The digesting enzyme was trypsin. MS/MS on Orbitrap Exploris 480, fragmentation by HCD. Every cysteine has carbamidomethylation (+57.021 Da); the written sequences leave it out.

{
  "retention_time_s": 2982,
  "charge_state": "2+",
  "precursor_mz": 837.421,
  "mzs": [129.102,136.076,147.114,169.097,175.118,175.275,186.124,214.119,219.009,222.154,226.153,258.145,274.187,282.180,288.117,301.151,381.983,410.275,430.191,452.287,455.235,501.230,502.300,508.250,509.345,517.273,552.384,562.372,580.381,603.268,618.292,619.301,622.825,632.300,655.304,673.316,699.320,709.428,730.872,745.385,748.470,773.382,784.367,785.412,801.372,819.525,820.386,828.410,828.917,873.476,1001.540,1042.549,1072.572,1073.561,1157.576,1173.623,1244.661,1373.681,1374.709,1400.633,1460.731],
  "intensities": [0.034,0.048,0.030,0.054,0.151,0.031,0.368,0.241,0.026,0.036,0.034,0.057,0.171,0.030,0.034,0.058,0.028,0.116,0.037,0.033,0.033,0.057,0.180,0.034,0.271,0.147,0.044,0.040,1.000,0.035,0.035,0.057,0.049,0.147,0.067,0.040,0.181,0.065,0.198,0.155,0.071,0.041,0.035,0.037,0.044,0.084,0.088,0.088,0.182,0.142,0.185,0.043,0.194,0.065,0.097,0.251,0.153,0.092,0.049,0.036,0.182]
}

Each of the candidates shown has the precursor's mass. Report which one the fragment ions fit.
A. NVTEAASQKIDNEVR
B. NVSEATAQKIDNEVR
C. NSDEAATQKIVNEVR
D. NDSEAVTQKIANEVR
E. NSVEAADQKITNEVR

It's B: NVSEATAQKIDNEVR. Ion types: b and y; matched: 14 for A, 21 for B, 4 for C, 4 for D and 11 for E.

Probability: 0.90
Peak annotations:
175.118 y1
186.124 a2
214.119 b2
274.187 y2
288.117 internal SEA
301.151 b3
430.191 b4
501.230 b5
517.273 y4
622.825 y11++
632.300 y5
655.304 b7-H2O
673.316 b7
730.872 y13++
745.385 y6
773.382 a8
801.372 b8
828.410 prec-H2O++
828.917 prec-NH3++
873.476 y7
1001.540 y8
1042.549 b10
1072.572 y9
1157.576 b11
1173.623 y10
1244.661 y11
1460.731 y13